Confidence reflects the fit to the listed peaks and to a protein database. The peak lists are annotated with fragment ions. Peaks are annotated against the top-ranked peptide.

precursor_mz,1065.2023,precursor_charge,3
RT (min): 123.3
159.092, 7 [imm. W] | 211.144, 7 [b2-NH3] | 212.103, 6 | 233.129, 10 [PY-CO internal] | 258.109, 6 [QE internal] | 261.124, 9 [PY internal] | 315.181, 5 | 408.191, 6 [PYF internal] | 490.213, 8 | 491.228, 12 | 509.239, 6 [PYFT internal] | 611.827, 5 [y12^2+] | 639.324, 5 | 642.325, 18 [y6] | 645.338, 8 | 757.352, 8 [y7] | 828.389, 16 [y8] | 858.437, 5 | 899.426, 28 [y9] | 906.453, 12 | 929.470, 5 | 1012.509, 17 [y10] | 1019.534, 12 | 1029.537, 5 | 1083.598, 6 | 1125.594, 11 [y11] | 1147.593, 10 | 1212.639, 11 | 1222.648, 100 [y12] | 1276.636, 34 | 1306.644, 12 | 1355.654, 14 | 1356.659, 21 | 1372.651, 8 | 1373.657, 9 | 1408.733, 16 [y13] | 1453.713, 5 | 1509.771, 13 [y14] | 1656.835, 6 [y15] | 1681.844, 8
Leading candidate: GK[+42.0470]SALM[+15.9949]FNLQEPYFTWPLIAADGGYAFK
Certainty: 35%
Runners-up: none of these [65%]
Measured neutral mass: 3192.585 Da

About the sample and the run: The sample originates from Homo sapiens. Recorded for this sample: material: recombinant DNMT3A1 (1-427) in complex with H3Kc36me2 nucleosomes; treatment: EDC/sulfo-NHS cross-linking; extract: gel bands above DNMT3A1 1-427, tryptic digest. Digestion enzyme: trypsin. Mass spectrometer used: Orbitrap Fusion Lumos.